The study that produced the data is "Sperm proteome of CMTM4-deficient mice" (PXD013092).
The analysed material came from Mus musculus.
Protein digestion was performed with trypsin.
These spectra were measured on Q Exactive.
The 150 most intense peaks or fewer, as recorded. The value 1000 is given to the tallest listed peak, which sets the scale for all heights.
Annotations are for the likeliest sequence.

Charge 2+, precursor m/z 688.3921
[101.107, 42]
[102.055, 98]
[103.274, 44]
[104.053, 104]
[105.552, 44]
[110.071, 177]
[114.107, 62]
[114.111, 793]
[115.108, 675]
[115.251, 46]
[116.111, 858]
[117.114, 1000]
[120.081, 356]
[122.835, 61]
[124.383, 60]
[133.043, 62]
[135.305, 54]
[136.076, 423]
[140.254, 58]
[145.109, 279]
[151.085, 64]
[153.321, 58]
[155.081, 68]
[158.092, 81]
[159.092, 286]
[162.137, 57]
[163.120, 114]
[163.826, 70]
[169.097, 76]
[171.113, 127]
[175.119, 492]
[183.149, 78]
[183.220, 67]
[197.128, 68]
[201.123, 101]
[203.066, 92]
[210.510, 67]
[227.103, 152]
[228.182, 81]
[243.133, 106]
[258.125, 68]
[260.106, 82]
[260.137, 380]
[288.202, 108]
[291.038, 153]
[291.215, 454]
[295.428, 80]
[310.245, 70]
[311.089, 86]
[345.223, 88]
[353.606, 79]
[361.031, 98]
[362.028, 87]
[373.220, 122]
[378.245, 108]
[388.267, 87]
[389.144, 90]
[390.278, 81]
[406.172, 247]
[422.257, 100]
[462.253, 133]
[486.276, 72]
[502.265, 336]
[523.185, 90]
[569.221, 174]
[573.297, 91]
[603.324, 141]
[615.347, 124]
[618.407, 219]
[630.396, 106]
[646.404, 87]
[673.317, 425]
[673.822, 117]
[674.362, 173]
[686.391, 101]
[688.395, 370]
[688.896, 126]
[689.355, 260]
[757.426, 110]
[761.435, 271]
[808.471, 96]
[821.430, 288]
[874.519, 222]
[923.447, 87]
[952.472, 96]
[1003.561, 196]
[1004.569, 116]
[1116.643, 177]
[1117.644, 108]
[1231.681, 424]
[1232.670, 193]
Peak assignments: y1 +R at 175.119 | y5 at 630.396 | y6 +M at 761.435 | y7 +I at 874.519 | y8 +E at 1003.561 | y9 +L at 1116.643 | b1 +[iTRAQ4plex]-D at 260.137 | b2 +L at 373.220 | b3 +E at 502.265 | b4 +I at 615.347 | y1-17 at 158.092 | a2 at 345.223 | prec(2+) at 688.395 | int(IMQI) at 486.276 | Imm-E at 102.055 | Imm-M at 104.053 | intact tag at 145.109 | reporter at 114.107 | reporter at 114.111 | reporter at 115.108 | reporter at 116.111 | reporter at 117.114 | prec(2+) M+1 at 688.896 | y8 M+1 at 1004.569 | y9 M+1 at 1117.644
Putative peptide: [iTRAQ4plex]-DLEIMQILTR [very high]
PTMs: an iTRAQ 4-plex tag on the N-terminus
Theoretical neutral mass: 1374.7663 Da
Precursor error: +2.5 ppm
Cleavages seen: 6 of 9
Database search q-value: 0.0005
Protein match: Caspase-7 (Casp7, P97864)
Protein positions: 255-264
Observed mass: 1374.770 Da
Stretches of unproven order: Q6-T9